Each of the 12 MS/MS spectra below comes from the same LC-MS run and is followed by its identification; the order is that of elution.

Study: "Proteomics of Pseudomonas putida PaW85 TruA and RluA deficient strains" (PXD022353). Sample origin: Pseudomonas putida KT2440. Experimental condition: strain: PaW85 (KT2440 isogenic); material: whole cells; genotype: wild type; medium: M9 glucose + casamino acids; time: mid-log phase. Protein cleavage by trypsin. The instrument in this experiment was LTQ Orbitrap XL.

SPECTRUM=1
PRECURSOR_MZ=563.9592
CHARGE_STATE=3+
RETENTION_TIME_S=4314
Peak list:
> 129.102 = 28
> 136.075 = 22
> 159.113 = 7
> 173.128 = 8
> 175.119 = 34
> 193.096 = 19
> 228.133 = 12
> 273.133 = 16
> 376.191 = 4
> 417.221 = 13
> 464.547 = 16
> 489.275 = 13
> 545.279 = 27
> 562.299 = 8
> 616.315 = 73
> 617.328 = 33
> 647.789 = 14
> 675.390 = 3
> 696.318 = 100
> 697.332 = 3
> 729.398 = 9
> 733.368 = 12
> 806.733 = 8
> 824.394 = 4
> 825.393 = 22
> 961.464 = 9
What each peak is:
175.119  y1 +R
417.221  y3 +NQ
545.279  y4 +Q
616.315  y5 +A
729.398  y6 +I
562.299  b6
675.390  b7 +L
961.464  b10 +NGD
193.096  a2
228.133  internal-LN
136.075  Y immonium
Likeliest peptide: GYKAAALNGDIAQNQR (90%)
Mods: none | Matched intensity: 44% | Taxon: Pseudomonas putida | Precursor neutral mass: 1688.856 Da | Order not fixed by the main ion series: G1-A6, N8-D10, N14-Q15

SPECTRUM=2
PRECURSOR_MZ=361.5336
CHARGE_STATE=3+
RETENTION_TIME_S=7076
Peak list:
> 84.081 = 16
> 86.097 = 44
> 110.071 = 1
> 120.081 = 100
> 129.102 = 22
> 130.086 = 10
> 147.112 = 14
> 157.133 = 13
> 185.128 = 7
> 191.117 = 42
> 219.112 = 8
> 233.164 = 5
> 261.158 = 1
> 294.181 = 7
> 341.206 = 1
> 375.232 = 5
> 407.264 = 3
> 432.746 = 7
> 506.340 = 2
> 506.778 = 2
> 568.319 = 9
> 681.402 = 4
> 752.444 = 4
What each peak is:
147.112  y1 +K
294.181  y2 +F
407.264  y3 +L
506.340  y4 +V
375.232  y6++ +DK
432.746  y7++ +D
219.112  b2 +AF
129.102  y1-H2O
130.086  y1-NH3
191.117  a2
233.164  internal-LF-CO
261.158  internal-LF
84.081  K-NH3 immonium
86.097  L/I immonium
120.081  F immonium
Likeliest peptide: AFDDKVLFK (99%)
Mods: none | Matched intensity: 87% | Taxon: Pseudomonas putida | Precursor neutral mass: 1081.579 Da | Order not fixed by the main ion series: A1-F2, D4-K5

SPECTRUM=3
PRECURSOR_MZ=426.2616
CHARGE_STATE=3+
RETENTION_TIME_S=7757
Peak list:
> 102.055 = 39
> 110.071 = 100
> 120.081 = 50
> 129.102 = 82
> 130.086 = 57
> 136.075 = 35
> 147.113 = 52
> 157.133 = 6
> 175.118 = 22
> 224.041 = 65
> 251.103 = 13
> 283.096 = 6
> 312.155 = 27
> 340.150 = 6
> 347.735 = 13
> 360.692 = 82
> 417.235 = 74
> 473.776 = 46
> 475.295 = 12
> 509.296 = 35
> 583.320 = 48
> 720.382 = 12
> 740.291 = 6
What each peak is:
147.113  y1 +K
347.735  y6++
583.320  b5
720.382  b6 +H
360.692  b6++
417.235  b7++ +L
473.776  b8++ +L
509.296  b9++ +A
129.102  y1-H2O
130.086  y1-NH3
102.055  E immonium
110.071  H immonium
Likeliest peptide: RSPIEHLLALK (99%)
Mods: none | Matched intensity: 72% | Taxon: Pseudomonas putida | Precursor neutral mass: 1275.763 Da | Order not fixed by the main ion series: R1-E5

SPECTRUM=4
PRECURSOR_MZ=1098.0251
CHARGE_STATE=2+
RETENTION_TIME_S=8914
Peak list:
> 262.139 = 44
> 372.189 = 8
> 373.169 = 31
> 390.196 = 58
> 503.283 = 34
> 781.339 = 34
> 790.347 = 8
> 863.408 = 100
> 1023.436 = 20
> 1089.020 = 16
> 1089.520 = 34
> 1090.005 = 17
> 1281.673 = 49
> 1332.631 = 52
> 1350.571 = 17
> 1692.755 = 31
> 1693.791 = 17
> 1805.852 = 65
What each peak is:
262.139  y2 +DK
390.196  y3 +Q
503.283  y4 +I
1332.631  y11
863.408  b7
1023.436  b8 +C[+57.0215]
1350.571  b11 +PTE
790.347  b13++ +QT
1692.755  b14 +L
1805.852  b15 +I
372.189  y3-H2O
373.169  y3-NH3
781.339  b13-H2O++
1089.020  precursor-H2O++
1089.520  precursor-NH3++
Likeliest peptide: FRIEAMDC[+57.0215]PTEQTLIQDK (90%)
Mods: carbamidomethylation on C8 | Matched intensity: 87% | Taxon: Pseudomonas putida | Precursor neutral mass: 2194.036 Da | Order not fixed by the main ion series: F1-D7, P9-E11, Q12-T13, D17-K18

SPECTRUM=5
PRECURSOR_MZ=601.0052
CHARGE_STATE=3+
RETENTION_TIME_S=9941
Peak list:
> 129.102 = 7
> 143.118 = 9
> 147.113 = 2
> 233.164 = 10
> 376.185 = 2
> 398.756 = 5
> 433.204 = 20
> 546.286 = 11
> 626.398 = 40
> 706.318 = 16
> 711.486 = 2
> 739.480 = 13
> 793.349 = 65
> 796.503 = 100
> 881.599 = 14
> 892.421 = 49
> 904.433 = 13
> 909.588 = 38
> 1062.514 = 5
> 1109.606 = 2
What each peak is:
147.113  y1 +K
376.185  y3 +ND
433.204  y4 +G
546.286  y5 +L
706.318  y6 +C[+57.0215]
793.349  y7 +S
892.421  y8 +V
1062.514  y10 +GI
626.398  b6
739.480  b7 +L
796.503  b8 +G
398.756  b8++
909.588  b9 +I
129.102  y1-H2O
711.486  a7
Likeliest peptide: RVVITGLGIVSC[+57.0215]LGNDK (99%)
Mods: carbamidomethylation on C12 | Matched intensity: 89% | Taxon: Pseudomonas putida | Precursor neutral mass: 1799.994 Da | Order not fixed by the main ion series: R1-G6, N15-D16

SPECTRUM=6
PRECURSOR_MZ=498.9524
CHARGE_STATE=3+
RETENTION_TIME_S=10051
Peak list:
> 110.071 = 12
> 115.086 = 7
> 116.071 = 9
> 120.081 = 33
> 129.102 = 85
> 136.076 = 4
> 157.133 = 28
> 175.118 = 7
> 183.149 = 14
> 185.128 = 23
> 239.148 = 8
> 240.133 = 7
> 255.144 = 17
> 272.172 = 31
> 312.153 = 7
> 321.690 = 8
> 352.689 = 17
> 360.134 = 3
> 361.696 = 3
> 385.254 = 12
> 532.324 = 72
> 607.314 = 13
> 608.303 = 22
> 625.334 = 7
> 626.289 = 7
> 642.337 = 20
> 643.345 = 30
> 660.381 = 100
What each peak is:
175.118  y1 +R
272.172  y2 +P
385.254  y3 +L
532.324  y4 +F
660.381  y5 +Q
625.334  b6
361.696  b7++ +P
255.144  y2-NH3
643.345  y5-NH3
607.314  b6-H2O
608.303  b6-NH3
352.689  b7-H2O++
312.153  internal-PVD
120.081  F immonium
Likeliest peptide: QGKPVDPLQFLPR (99%)
Mods: none | Matched intensity: 61% | Taxon: Pseudomonas putida | Precursor neutral mass: 1493.835 Da | Order not fixed by the main ion series: Q1-D6

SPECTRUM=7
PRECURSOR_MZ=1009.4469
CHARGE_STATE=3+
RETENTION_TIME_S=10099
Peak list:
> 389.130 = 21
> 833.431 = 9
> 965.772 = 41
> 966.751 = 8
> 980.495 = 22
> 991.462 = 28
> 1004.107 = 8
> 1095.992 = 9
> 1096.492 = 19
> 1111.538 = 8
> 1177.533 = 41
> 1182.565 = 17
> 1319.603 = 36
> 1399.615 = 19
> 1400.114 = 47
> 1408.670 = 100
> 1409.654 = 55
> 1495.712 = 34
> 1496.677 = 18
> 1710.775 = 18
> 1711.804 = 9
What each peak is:
833.431  y7
980.495  y8 +F
1111.538  y9 +M
1182.565  y10 +A
1408.670  y12 +PE
1495.712  y13 +S
1710.775  y15 +SQ
1095.992  y20++
1177.533  y21++ +Y
1319.603  y25++
1399.615  y26++ +C[+57.0215]
965.772  y27+++ +P
389.130  b3 +MPC[+57.0215]
1096.492  y20++ M+1
1400.114  y26++ M+1
Likeliest peptide: MPC[+57.0215]GGGIYGGQTHSQSPEAMFTQVC[+57.0215]GLR (90%)
Mods: carbamidomethylation on C3 and carbamidomethylation on C25 | Matched intensity: 78% | Precursor neutral mass: 3025.319 Da | Order not fixed by the main ion series: G4-I7, G9-H13, S14-Q15, P17-E18, T22-R28

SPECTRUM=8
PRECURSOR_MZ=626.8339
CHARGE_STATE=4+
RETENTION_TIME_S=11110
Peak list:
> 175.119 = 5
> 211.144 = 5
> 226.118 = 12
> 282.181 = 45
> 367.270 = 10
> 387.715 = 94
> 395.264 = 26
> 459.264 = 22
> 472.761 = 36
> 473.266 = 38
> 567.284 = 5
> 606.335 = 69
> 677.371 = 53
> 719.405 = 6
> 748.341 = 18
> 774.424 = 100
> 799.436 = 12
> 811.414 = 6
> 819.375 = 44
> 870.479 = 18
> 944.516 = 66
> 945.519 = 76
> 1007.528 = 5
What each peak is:
175.119  y1 +R
459.264  y4 +NAV
606.335  y5 +F
677.371  y6 +A
774.424  y7 +P
387.715  y7++
282.181  b3 +APL
395.264  b4 +L
367.270  a4
211.144  internal-PL
Likeliest peptide: APLLPEGYYLKDEAVAPAFNAVR (90%)
Mods: none | Matched intensity: 56% | Taxon: Pseudomonas putida | Precursor neutral mass: 2503.306 Da | Order not fixed by the main ion series: A1-L3, P5-A16, N20-V22
Probable second peptide in the scan: THAGSFFALPQSPQLFK [z=3] - y6 719.405, b7 748.341, b8 819.375, y8 944.516

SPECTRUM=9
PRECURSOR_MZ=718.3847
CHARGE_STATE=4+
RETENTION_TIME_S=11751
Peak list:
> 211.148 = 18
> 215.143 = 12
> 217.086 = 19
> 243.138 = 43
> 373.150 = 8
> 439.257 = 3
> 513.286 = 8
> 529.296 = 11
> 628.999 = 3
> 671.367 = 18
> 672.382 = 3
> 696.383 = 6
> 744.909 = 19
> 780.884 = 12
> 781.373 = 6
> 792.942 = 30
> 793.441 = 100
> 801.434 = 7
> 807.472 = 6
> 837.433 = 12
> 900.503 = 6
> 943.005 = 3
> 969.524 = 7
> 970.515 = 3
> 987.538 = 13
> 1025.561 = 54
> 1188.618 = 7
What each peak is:
671.367  y6
1025.561  y9 +PEK
513.286  y9++
1188.618  y10 +Y
780.884  y13++ +DAW
837.433  y14++ +L
217.086  b2 +SE
672.382  b6
801.434  b7 +E
900.503  b8 +V
987.538  b9 +S
969.524  b9-H2O
970.515  b9-NH3
373.150  internal-DAW
439.257  internal-PLLD
Likeliest peptide: SELTKIEVSPLLDAWYPEKPINKAE (90%)
Mods: none | Matched intensity: 41% | Taxon: Pseudomonas putida | Precursor neutral mass: 2869.510 Da | Order not fixed by the main ion series: S1-E2, L3-I6, P10-L11, D13-W15, P17-K19, P20-E25

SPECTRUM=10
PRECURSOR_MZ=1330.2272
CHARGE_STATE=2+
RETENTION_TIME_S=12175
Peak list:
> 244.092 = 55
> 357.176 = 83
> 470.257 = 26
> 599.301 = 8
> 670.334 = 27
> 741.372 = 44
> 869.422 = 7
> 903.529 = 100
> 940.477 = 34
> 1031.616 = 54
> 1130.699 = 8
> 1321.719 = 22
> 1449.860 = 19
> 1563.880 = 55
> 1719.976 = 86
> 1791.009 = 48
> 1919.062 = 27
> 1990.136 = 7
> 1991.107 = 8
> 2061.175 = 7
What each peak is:
903.529  y8
1031.616  y9 +K
1130.699  y10 +V
1449.860  y13 +GYV
1563.880  y14 +N
1719.976  y16 +GV
1791.009  y17 +A
1919.062  y18 +Q
1990.136  y19 +A
2061.175  y20 +A
244.092  b2 +DQ
357.176  b3 +I
470.257  b4 +I
599.301  b5 +E
670.334  b6 +A
741.372  b7 +A
869.422  b8 +Q
940.477  b9 +A
1321.719  precursor-NH3++
Likeliest peptide: DQIIEAAQAGVNGYVVKPFTAQVLK (99%)
Mods: none | Matched intensity: 99% | Taxon: Pseudomonas putida | Precursor neutral mass: 2658.440 Da | Order not fixed by the main ion series: D1-Q2, G10-V11, G13-V15, P18-K25

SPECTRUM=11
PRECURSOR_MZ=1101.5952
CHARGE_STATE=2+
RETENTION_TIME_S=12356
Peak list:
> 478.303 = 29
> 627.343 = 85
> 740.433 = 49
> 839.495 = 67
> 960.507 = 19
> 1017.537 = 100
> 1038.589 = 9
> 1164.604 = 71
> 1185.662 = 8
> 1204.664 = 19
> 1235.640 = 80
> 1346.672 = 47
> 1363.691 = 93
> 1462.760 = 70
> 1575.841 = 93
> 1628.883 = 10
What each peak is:
478.303  y4
960.507  y9
1017.537  y10 +G
1164.604  y11 +F
1235.640  y12 +A
1363.691  y13 +Q
1462.760  y14 +V
1575.841  y15 +L
627.343  b6
740.433  b7 +L
839.495  b8 +V
1038.589  b10 +QA
1185.662  b11 +F
1346.672  y13-NH3
Likeliest peptide: LGKDNVLVQAFGPQAADLFAK (90%)
Mods: none | Matched intensity: 97% | Taxon: Pseudomonas putida | Precursor neutral mass: 2201.176 Da | Order not fixed by the main ion series: L1-V6, P13-D17, L18-K21

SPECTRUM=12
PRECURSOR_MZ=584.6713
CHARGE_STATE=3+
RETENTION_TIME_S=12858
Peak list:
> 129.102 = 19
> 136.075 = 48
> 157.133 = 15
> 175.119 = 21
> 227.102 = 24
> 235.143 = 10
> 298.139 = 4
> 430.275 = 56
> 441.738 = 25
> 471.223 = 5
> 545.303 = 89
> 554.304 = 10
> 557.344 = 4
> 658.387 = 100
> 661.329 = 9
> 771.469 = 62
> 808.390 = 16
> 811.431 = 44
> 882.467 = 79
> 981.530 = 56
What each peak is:
175.119  y1 +R
430.275  y4 +ALA
545.303  y5 +D
658.387  y6 +L
771.469  y7 +I
811.431  b7
882.467  b8 +A
441.738  b8++
981.530  b9 +V
227.102  internal-PE
298.139  internal-PEA
Likeliest peptide: RIESVPEAVILDALAR (90%)
Mods: none | Matched intensity: 81% | Taxon: Pseudomonas putida | Precursor neutral mass: 1750.992 Da | Order not fixed by the main ion series: R1-E7, A13-A15